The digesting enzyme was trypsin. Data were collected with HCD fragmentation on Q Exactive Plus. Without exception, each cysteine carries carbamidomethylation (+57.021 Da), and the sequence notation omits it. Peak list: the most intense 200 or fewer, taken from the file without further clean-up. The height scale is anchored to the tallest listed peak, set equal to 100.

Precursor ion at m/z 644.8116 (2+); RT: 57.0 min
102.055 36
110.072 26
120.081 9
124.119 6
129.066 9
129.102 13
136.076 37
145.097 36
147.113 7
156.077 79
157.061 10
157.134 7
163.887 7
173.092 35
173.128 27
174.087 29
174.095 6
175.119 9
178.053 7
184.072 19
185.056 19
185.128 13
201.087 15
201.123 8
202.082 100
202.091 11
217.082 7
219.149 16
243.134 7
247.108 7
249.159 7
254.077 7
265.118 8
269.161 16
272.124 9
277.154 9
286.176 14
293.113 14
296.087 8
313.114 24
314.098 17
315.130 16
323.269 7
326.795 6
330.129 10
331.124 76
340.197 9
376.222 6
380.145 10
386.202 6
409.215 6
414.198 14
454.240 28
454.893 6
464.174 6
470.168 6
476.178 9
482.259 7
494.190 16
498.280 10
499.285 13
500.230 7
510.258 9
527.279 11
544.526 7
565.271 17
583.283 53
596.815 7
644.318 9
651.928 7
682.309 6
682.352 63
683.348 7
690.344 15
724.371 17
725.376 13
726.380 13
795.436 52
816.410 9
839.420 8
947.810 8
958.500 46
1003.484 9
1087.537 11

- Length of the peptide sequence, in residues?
  11 residues in total.

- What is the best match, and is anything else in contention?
  NSEYLVENALH, 0.99

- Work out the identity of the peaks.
  156.08 = y1 | 269.16 = y2 | 340.20 = y3 | 454.24 = y4 | 583.28 = y5 | 682.35 = y6 | 795.44 = y7 | 958.50 = y8 | 1087.54 = y9 | 202.08 = b2 | 331.12 = b3 | 494.19 = b4 | 565.27 = y5-H2O | 184.07 = b2-H2O | 185.06 = b2-NH3 | 313.11 = b3-H2O | 314.10 = b3-NH3 | 476.18 = b4-H2O | 174.09 = a2 | 157.13 = internal-AL-CO | 185.13 = internal-AL | 217.08 = internal-SE | 249.16 = internal-YL-CO | 265.12 = internal-EY-CO | 277.15 = internal-YL | 293.11 = internal-EY | 315.13 = internal-ENA | 376.22 = internal-YLV | 380.15 = internal-SEY | 414.20 = internal-VENA | 102.06 = imm E | 110.07 = imm H | 136.08 = imm Y

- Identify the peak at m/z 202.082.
  The signal at m/z 202.082 corresponds to b2, namely the first 2 residues (NS), charge 1+.

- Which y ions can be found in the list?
  y1, y2, y3, y4, y5, y6, y7, y8 and y9.

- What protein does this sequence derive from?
  BTB/POZ domain-containing protein 17 (A0A4X1VLL6), residues 451 to 461; number of other genes with the same peptide: 4.